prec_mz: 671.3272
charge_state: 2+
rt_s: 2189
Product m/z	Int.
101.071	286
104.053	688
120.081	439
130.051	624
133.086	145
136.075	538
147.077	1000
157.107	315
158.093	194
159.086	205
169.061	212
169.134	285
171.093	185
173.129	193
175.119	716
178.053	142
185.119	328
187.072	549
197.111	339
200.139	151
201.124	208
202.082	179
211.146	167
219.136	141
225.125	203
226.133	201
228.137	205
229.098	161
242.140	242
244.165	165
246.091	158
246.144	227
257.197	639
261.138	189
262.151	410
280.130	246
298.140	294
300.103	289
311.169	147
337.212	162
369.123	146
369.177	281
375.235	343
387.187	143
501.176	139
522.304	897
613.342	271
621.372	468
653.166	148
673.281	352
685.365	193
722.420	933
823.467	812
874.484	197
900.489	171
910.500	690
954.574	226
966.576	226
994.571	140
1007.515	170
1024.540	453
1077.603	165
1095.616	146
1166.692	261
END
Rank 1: EGMNSTTVFLSR, secure
Molecular formula: C56H92N16O20S
Monoisotopic mass: 1340.6395 Da
Matched intensity: 47%
Cleavages seen: 10 of 11
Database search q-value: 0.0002
Neutral mass: 1340.640 Da
Fragment annotation:
- imm. M, 104.05
- imm. F, 120.08
- y1-H2O, 157.11
- y1-NH3, 158.09
- b2-H2O, 169.06
- TV-CO internal, 173.13
- y1, 175.12
- b2, 187.07
- TV internal, 201.12
- NS internal, 202.08
- MN internal, 246.09
- y2, 262.15
- b3-H2O, 300.10
- y3, 375.24
- b5-H2O, 501.18
- y4, 522.30
- y5, 621.37
- y6, 722.42
- y7, 823.47
- y8, 910.50
- y9-NH3, 1007.52
- y9, 1024.54

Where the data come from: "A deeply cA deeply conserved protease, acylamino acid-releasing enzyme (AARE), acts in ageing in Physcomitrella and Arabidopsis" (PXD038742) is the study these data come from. The study examines the role of acylamino acid-releasing enzymes (AARE), proteases acting on oxidized proteins, in plant ageing in the moss Physcomitrella and in Arabidopsis. Proteomics here covers immunoprecipitations of Citrine-tagged PpAARE isoforms from Physcomitrella protonema to identify the tagged protein and its interaction partners, including other AARE isoforms. Experimental condition: organism: Physcomitrella patens. Enzyme: trypsin. Acquisition was done on Q Exactive.